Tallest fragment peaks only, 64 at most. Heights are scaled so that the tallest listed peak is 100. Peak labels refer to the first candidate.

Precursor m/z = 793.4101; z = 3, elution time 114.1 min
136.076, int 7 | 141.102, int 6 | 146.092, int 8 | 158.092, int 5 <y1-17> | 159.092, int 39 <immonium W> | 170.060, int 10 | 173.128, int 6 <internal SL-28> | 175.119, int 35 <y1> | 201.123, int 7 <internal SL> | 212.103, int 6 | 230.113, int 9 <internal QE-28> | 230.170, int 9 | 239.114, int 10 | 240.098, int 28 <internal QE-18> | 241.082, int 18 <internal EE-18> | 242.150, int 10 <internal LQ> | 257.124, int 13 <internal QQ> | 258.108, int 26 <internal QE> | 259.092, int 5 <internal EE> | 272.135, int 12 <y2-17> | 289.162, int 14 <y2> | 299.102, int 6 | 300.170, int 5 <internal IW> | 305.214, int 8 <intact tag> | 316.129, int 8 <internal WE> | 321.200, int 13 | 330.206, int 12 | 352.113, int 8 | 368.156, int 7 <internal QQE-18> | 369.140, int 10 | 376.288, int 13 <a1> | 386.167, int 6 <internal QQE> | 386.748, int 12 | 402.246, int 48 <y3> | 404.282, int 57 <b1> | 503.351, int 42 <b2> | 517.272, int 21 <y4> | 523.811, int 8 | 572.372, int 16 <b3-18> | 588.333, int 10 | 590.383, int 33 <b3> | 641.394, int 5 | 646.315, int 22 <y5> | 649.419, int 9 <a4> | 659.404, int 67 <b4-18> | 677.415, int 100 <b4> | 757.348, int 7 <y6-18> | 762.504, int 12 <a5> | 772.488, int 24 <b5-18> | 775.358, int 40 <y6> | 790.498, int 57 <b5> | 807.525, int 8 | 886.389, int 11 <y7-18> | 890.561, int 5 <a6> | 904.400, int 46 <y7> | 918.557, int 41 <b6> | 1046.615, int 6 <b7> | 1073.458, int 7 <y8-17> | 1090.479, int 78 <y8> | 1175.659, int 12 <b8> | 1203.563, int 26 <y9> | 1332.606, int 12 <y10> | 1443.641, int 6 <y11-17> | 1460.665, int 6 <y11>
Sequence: (tmtpro)-VVSSLQQEIWEEEDLNR
ID confidence: very high
PTMs: a TMTpro tag on the N-terminus | Theoretical neutral mass: 2377.2086 Da | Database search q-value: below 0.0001 | Stretches of unproven order: none

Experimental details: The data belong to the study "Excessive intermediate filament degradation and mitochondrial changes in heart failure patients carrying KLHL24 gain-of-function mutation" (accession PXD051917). Organism of origin: Homo sapiens. Digestion protease: trypsin. The mass spectrometer used was Orbitrap Exploris 480, with HCD as the fragmentation method.